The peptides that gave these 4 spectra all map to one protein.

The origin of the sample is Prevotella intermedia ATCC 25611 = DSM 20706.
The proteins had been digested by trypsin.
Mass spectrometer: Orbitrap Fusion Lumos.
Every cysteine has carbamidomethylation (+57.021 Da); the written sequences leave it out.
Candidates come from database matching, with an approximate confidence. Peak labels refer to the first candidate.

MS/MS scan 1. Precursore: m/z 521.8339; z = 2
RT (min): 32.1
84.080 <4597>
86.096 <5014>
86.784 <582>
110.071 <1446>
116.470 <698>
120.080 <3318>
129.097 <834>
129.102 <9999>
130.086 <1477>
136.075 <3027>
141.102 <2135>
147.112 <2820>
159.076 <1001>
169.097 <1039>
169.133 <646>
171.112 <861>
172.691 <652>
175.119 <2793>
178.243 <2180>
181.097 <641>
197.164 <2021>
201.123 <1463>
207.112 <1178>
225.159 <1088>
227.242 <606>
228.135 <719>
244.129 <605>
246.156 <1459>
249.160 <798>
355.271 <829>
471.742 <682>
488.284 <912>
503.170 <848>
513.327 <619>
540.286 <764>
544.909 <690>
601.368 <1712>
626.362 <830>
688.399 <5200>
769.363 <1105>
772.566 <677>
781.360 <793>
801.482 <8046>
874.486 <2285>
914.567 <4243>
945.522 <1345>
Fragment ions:
Imm-K-NH3 84.08
Imm-L/I 86.10
y1 175.12
b2-NH3 225.16
y2 246.16
b3 355.27
y4 488.28
precursor-NH3++ 513.33
y5 601.37
y6 688.40
y7 801.48
y8 914.57
Ranking:
1. KLISIIEAR 0.99

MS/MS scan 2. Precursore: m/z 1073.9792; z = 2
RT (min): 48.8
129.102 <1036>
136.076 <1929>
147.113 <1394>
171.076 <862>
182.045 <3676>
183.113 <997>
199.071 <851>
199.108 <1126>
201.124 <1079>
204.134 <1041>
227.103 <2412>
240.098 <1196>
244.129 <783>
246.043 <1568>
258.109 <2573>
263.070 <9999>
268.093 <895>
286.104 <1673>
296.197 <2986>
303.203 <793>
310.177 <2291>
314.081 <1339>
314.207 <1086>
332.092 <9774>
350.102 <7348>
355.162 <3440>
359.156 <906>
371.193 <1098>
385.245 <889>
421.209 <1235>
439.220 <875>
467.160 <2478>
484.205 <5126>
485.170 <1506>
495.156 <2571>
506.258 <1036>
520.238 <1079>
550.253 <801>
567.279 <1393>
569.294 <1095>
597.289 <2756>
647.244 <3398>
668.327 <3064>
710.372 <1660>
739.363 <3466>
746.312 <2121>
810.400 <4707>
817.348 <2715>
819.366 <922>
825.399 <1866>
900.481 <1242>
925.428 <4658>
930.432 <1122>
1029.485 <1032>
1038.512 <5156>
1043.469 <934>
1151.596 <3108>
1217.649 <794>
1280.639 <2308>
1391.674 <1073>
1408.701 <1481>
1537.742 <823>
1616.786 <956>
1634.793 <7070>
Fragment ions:
y1-H2O 129.10
Imm-Y 136.08
y1 147.11
b2-CH4SO 199.07
internal-PE-CO 199.11
internal-PE 227.10
internal-EQ-H2O 240.10
internal-AAT 244.13
internal-EQ 258.11
b2 263.07
b3-CH4SO 286.10
y2 310.18
b3-H2O 332.09
b3 350.10
internal-PEQ 355.16
internal-TQE 359.16
internal-QEI 371.19
y3-H2O 421.21
y3 439.22
internal-PEQE 484.21
b4-H2O 495.16
y4-NH3 550.25
y4 567.28
internal-PEQEI 597.29
y5 668.33
internal-PEQEIL 710.37
y6 739.36
y7 810.40
y8 925.43
y9 1038.51
y10 1151.60
y11 1280.64
y12-NH3 1391.67
y12 1408.70
y13 1537.74
y14-H2O 1616.79
y14 1634.79
Ranking:
1. DM[Oxidation]SYPEQEILDAATQEYK 0.99

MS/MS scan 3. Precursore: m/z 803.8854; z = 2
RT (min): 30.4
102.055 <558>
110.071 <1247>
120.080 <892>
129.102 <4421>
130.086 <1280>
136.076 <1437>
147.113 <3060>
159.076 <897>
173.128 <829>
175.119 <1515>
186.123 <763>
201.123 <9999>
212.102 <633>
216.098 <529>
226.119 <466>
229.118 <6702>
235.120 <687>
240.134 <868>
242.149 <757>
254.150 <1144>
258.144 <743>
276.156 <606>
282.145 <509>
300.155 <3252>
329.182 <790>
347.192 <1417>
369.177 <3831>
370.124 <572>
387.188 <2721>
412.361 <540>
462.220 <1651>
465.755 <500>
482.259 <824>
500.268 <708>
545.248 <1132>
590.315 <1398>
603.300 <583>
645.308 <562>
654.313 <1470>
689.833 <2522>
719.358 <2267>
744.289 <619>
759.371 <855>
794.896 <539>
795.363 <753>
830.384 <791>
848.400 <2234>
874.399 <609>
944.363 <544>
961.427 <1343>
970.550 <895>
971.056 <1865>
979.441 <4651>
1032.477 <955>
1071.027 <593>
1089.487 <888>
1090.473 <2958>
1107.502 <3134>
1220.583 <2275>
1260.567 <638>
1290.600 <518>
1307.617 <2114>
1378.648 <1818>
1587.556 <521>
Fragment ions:
Imm-E 102.06
y1-H2O 129.10
y1-NH3 130.09
y1 147.11
internal-AS 159.08
a2 201.12
b2 229.12
internal-LQ 242.15
y2-H2O 258.14
y2 276.16
b3-H2O 282.15
b3 300.16
y3-H2O 329.18
y3 347.19
b4-H2O 369.18
b4 387.19
y4 462.22
b5-H2O 482.26
b5 500.27
y9-H2O++ 545.25
y5 590.32
y11-H2O++ 645.31
y11++ 654.31
y12++ 689.83
y6 719.36
b7 759.37
y7-H2O 830.38
y7 848.40
y8-H2O 961.43
y8 979.44
y9-H2O 1089.49
y9-NH3 1090.47
y9 1107.50
y10 1220.58
y11-NH3 1290.60
y11 1307.62
y12 1378.65
Ranking:
1. DIASLQMEEKDAEK 0.99

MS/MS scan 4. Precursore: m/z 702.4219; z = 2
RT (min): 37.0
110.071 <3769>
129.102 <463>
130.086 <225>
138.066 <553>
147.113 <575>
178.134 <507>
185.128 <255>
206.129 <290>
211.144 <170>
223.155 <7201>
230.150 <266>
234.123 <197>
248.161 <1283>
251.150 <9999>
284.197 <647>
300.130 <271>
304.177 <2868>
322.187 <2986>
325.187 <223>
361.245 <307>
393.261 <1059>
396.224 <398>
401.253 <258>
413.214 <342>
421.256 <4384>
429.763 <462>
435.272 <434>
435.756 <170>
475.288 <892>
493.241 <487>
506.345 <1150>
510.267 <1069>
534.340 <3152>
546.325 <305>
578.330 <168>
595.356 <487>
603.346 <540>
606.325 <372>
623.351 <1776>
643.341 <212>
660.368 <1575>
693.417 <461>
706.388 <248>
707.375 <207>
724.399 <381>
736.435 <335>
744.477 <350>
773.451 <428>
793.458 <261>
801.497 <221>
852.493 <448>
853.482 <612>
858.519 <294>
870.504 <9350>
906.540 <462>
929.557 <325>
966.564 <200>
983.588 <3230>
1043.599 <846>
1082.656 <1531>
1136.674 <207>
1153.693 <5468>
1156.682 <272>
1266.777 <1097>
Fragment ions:
Imm-H 110.07
y1-H2O 129.10
y1-NH3 130.09
y1 147.11
internal-LA 185.13
internal-LP 211.14
a2 223.16
y2-H2O 230.15
y2 248.16
b2 251.15
internal-LAV 284.20
internal-GGAN 300.13
b3-H2O 304.18
b3 322.19
internal-PLGG 325.19
y3 361.25
a4 393.26
internal-PLGGA 396.22
b8++ 401.25
b4 421.26
b9++ 429.76
y9++ 435.76
y4 475.29
a5 506.35
internal-PLGGAN 510.27
b5 534.34
y5 546.33
y6 603.35
y7-NH3 643.34
y7 660.37
precursor-H2O++ 693.42
b7 744.48
y8 773.45
b8 801.50
y9-H2O 852.49
y9-NH3 853.48
b9 858.52
y9 870.50
b10 929.56
y10-NH3 966.56
y10 983.59
b11 1043.60
y11 1082.66
y12-NH3 1136.67
y12 1153.69
b12 1156.68
y13 1266.78
Ranking:
1. HLAVLPLGGANITK 0.99

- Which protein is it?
  Cell division protein FtsA (ftsA, A0A2M8TW97).

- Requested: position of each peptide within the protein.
  DMSYPEQEILDAATQEYK (115-132), HLAVLPLGGANITK (223-236), DIASLQMEEKDAEK (237-250), KLISIIEAR (283-291).

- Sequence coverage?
  The covered part amounts to 55 of 482 residues (11%).